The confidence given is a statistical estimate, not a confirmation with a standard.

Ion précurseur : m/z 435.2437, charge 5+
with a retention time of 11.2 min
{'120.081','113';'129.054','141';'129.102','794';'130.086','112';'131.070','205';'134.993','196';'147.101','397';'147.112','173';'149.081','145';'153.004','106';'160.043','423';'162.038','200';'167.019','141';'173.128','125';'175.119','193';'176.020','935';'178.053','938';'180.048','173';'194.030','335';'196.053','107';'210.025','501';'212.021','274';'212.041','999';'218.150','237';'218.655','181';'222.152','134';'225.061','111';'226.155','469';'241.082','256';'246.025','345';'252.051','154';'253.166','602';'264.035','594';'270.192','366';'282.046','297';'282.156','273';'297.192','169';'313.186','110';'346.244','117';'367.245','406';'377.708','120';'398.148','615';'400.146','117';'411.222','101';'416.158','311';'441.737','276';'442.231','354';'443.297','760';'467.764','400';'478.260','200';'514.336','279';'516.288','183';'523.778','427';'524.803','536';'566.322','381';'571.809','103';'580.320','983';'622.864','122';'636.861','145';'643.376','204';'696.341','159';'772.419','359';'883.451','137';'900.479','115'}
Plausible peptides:
1) IRPPGGAREPQIQEEAPKAK (0.99)
Modifications: none; Precursor mass error: +0.5 ppm; Matched intensity: 39%; Backbone bonds with an ion: 13 of 19; Protein match: RIKEN cDNA 4930407I10 gene (4930407I10Rik, D3Z5T8); Precursor neutral mass: 2171.182 Da
Fragment matches: 147.112 is y1 | 218.150 is y2 | 346.244 is y3 | 443.297 is y4 | 222.152 is y4²⁺ | 514.336 is y5 | 643.376 is y6 | 772.419 is y7 | 900.479 is y8 | 270.192 is b2 | 367.245 is b3 | 467.764 is b9²⁺ | 516.288 is b10²⁺ | 580.320 is b11²⁺ | 636.861 is b12²⁺ | 129.102 is y1-H2O | 130.086 is y1-NH3 | 313.186 is y6-H2O²⁺ | 377.708 is y7-H2O²⁺ | 883.451 is y8-NH3 | 441.737 is y8-H2O²⁺ | 442.231 is y8-NH3²⁺ | 253.166 is b2-NH3 | 175.119 is b3-H2O²⁺ | 571.809 is b11-NH3²⁺ | 297.192 is internal APK

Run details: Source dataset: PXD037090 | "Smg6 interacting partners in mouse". Taxon: Mus musculus. Recorded for this sample: material: testis lysate; treatment: immunoprecipitation with anti-SMG7. Digestion was done with trypsin. Instrument used: LTQ Orbitrap Elite. Fragmentation used: HCD.